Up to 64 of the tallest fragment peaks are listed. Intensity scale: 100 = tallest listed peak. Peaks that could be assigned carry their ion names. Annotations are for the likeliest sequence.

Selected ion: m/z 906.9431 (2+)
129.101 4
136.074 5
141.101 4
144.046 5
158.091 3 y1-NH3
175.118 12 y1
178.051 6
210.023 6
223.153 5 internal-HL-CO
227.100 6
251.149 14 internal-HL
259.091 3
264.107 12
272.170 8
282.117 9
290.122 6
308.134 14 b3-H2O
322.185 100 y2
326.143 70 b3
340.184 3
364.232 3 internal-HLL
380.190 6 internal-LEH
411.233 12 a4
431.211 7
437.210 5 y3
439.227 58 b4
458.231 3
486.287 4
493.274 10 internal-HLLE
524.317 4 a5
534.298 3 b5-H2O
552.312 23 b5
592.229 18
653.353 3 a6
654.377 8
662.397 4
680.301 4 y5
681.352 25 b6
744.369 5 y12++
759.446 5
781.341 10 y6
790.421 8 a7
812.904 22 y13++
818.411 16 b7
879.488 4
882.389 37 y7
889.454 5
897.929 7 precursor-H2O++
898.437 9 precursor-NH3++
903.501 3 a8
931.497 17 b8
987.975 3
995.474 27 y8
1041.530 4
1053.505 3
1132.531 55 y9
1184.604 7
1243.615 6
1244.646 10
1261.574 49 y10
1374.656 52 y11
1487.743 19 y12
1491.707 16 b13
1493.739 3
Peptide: STHLLEHITTNEDFR - 99%
Elemental formula: C78H121N23O27; Calculated monoisotopic mass: 1811.8802 Da; Precursor mass error: -4.7 ppm; Backbone bonds with an ion: 12 of 14; Source protein: Protein phosphatase 1B (PPM1B, O75688); Location: 72-86; Organism: Homo sapiens; Specificity: one end was not made by the enzyme; Order taken from the database: S1-T2, N11-E12

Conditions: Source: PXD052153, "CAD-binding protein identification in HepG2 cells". Sample species: Homo sapiens. Protease: trypsin. Which instrument and fragmentation? Q Exactive and HCD.